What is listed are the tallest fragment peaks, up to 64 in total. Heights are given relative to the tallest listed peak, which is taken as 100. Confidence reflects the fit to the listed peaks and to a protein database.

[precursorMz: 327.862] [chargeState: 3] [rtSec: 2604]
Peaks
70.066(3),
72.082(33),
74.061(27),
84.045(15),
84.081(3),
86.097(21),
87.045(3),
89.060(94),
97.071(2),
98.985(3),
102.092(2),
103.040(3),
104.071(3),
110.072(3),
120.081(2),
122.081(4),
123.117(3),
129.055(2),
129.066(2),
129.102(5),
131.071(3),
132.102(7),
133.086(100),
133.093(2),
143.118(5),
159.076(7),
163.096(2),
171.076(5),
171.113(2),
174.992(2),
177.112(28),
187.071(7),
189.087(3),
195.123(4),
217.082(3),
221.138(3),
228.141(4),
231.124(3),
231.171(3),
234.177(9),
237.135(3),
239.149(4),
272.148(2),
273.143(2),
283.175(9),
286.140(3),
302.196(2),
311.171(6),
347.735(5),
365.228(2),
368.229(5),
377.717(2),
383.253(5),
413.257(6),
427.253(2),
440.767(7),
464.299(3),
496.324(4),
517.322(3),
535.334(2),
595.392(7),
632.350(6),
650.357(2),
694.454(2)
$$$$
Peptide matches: {"TDAVVKHVL": "99%"}
Monoisotopic mass: 980.5655 Da
Bonds covered: 8 of 8
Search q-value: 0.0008
Protein's organism: Homo sapiens
Observed mass: 980.564 Da
Residues the ladder does not order: none
Identified fragments:
- imm(V), 72.082
- a1, 74.061
- imm(K-17), 84.081
- imm(L/I), 86.097
- imm(H), 110.072
- y1, 132.102
- a2, 189.087
- b2, 217.082
- y2, 231.171
- internal DAV, 286.140
- y6^2, 347.735
- internal VKH, 365.228
- y3, 368.229
- y7^2, 383.253
- y8^2, 440.767
- internal VVKH, 464.299
- y4, 496.324
- y5, 595.392
- y6, 694.454

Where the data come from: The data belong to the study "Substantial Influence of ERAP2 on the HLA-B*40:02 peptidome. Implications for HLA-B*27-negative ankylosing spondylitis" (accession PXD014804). The sample originates from Homo sapiens. HLA class I peptides immunopurified from 1x10^9 cells with W6/32 antibody, eluted with 1% TFA, 5 kDa filtered; Reprosil C18-Aqua capillary column, 180 min 7-40% acetonitrile gradient, Q Exactive Plus data-dependent MS/MS. The sample: strain: HMy2.C1R transfected with HLA-B*40:02; material: B lymphoblastoid cells; extract: HLA class I-bound peptides (W6/32 immunoaffinity, acid elution). Digestion: none; peptides measured without protease treatment. Fragmentation by HCD.